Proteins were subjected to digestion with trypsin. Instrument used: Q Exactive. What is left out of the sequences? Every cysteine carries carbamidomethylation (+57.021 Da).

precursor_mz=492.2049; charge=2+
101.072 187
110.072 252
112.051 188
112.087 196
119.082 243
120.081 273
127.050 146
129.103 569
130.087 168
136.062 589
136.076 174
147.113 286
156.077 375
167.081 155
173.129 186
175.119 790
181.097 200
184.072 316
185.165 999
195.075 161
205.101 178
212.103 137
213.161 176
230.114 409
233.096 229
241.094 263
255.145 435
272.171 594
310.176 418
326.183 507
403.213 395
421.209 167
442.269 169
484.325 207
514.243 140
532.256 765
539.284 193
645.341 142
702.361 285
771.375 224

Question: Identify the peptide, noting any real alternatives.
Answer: GS[Phospho]GGIEMPR
Conf.: 99%

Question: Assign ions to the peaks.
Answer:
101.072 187 unknown
110.072 252 unknown
112.051 188 unknown
112.087 196 R-NH3 immonium
119.082 243 unknown
120.081 273 unknown
127.050 146 b2-H3PO4
129.103 569 unknown
130.087 168 unknown
136.062 589 unknown
136.076 174 unknown
147.113 286 unknown
156.077 375 unknown
167.081 155 unknown
173.129 186 unknown
175.119 790 y1
181.097 200 unknown
184.072 316 b3-H3PO4
185.165 999 unknown
195.075 161 unknown
205.101 178 unknown
212.103 137 unknown
213.161 176 unknown
230.114 409 unknown
233.096 229 unknown
241.094 263 b4-H3PO4
255.145 435 y2-NH3
272.171 594 y2
310.176 418 unknown
326.183 507 unknown
403.213 395 y3
421.209 167 unknown
442.269 169 unknown
484.325 207 unknown
514.243 140 y4-H2O
532.256 765 y4
539.284 193 unknown
645.341 142 y5
702.361 285 y6
771.375 224 unknown

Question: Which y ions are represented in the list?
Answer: y1, y2, y3, y4, y5 and y6.